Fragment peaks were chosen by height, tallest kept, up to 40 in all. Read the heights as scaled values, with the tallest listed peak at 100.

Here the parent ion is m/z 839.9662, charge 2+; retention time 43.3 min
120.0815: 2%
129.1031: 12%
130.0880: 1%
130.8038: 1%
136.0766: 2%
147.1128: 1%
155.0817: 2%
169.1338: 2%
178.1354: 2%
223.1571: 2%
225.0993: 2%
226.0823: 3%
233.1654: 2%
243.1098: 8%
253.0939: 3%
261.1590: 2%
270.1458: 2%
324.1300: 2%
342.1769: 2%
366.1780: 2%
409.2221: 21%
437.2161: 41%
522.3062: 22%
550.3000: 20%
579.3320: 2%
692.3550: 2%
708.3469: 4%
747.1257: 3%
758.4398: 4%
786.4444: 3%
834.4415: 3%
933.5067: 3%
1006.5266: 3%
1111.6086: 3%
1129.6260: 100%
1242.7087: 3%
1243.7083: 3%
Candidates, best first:
1) LADHIPVVETSIAGTR (90%)
Elemental formula: C73H123N21O24
Explained intensity: 77%
Species: Dictyostelium discoideum
Neutral mass: 1677.918 Da
Residues the ladder does not order: L1-H4, P6-V7, E9-R16
Ion assignments: internal-DH-CO 225.0993, internal-DH 253.0939, internal-ADH 324.1300, internal-DHI 366.1780, a4 409.2221, b4 437.2161, a5 522.3062, b5 550.3000, y8 834.4415, y9 933.5067, y11-H2O 1111.6086, y11 1129.6260, y12 1242.7087, y12 isotope 1243.7083

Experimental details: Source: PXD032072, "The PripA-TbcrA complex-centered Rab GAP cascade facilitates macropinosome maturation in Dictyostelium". Sample from Dictyostelium discoideum. Digested with trypsin. Fragmentation was carried out by HCD, with Q Exactive as the instrument.